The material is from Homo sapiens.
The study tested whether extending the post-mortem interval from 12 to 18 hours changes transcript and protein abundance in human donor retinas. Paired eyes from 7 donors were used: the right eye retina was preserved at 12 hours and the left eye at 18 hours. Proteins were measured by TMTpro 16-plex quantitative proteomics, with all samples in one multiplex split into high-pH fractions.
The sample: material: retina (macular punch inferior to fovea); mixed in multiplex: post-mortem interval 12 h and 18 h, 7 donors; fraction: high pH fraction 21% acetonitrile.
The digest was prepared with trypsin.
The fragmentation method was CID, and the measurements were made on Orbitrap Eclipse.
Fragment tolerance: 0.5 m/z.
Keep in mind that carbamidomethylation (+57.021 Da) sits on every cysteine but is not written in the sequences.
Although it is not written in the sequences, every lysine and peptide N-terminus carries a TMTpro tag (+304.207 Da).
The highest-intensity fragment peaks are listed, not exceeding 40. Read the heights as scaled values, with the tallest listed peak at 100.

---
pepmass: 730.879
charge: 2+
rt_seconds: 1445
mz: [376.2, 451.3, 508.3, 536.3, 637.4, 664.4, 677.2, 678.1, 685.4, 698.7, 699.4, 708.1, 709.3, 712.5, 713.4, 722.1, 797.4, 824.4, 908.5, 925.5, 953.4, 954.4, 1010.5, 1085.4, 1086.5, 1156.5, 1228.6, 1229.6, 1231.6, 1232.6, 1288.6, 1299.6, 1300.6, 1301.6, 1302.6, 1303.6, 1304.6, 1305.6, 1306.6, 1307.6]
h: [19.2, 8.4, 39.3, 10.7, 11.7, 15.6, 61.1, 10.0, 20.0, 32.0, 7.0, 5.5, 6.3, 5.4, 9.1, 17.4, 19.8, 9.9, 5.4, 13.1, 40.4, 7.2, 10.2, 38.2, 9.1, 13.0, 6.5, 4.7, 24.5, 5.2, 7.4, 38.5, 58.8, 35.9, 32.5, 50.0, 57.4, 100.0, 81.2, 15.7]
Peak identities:
m/z 376.2: b1
m/z 451.3: y1
m/z 508.3: y2
m/z 536.3: b2
m/z 637.4: y3
m/z 664.4: b3
m/z 722.1: prec-H2O(2+)
m/z 797.4: y4
m/z 824.4: b4
m/z 908.5: y5-NH3
m/z 925.5: y5
m/z 953.4: b5
m/z 954.4: b5 M+1
m/z 1010.5: b6
m/z 1085.4: y6
m/z 1086.5: y6 M+1
Leading candidate: ACQCEGK
Match probability: 99%
Intensity explained: 29%; Bonds covered: 6 of 6; Measured neutral mass: 1459.743 Da; Residues the ladder does not order: none